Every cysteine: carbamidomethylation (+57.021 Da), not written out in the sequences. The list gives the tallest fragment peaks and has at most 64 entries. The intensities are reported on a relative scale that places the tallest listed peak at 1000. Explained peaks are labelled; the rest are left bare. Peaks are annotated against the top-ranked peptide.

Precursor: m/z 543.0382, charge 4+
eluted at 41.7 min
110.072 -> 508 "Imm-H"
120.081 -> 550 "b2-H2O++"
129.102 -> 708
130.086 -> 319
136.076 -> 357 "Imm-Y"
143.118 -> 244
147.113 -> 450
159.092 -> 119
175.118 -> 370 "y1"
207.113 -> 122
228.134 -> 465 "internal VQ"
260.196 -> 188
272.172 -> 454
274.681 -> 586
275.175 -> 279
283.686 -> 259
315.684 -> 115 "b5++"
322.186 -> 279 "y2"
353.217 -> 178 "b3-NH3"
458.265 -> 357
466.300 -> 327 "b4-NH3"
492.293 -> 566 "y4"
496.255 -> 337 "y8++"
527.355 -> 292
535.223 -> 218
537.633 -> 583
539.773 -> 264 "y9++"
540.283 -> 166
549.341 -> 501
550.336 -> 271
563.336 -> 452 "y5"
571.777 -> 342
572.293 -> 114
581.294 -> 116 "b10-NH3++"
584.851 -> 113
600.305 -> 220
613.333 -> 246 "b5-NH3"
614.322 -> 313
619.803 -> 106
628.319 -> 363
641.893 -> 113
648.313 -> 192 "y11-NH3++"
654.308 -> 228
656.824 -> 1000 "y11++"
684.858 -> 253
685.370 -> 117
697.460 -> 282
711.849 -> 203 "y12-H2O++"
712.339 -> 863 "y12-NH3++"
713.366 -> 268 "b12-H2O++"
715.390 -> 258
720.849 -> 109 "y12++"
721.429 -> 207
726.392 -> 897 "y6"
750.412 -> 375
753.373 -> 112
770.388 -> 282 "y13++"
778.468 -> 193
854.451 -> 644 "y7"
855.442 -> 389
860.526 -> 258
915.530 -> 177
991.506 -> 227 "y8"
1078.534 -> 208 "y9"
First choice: QKILM(+15.99)VQSFSHQYAGIFR
How sure: almost certain, 99%
Mods: oxidation on M5; Mass error: +1.7 ppm; Observed mass: 2168.124 Da; Order not fixed by the main ion series: Q1-M5, S8-F9, G15-I16

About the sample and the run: Sample from Homo sapiens. The digestion used trypsin. Tandem mass spectra were obtained by HCD.